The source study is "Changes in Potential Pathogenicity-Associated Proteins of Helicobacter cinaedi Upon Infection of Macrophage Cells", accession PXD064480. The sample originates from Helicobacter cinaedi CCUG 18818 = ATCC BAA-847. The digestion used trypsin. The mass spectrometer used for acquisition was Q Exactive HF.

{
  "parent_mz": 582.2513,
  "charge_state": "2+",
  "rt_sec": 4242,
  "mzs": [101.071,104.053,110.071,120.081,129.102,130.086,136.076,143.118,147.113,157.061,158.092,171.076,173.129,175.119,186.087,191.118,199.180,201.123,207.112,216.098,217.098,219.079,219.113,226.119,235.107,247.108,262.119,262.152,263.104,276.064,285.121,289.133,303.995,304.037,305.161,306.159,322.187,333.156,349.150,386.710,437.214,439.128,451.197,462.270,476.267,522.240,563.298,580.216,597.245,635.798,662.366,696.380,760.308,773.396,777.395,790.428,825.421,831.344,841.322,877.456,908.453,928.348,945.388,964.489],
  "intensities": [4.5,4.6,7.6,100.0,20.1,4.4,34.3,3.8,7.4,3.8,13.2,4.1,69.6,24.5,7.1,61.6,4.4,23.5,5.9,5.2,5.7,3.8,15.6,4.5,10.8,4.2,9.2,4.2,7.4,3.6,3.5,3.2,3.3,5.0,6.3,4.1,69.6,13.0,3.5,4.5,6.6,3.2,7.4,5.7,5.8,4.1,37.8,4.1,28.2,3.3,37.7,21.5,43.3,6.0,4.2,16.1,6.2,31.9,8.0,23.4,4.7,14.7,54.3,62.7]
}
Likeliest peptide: AFNAYC[+57.0215]DFR
Estimated confidence: 99%
Modified residues: carbamidomethylation on C6; Chemical formula: C52H70N14O15S; Calculated monoisotopic mass: 1162.4866 Da; Observed mass: 1162.488 Da; Residues whose order the peaks leave open: A1-F2
Fragment ions:
m/z 120.081: imm. F
m/z 136.076: imm. Y
m/z 158.092: y1-NH3
m/z 175.119: y1
m/z 186.087: internal NA
m/z 191.118: a2
m/z 207.112: internal AY-CO
m/z 219.113: b2
m/z 235.107: internal AY
m/z 262.119: internal FN
m/z 263.104: internal DF
m/z 276.064: internal C[+57.0215]D
m/z 305.161: a3
m/z 322.187: y2
m/z 333.156: b3
m/z 349.150: internal NAY
m/z 437.214: y3
m/z 439.128: internal YC[+57.0215]D
m/z 580.216: y4-NH3
m/z 597.245: y4
m/z 760.308: y5
m/z 831.344: y6
m/z 945.388: y7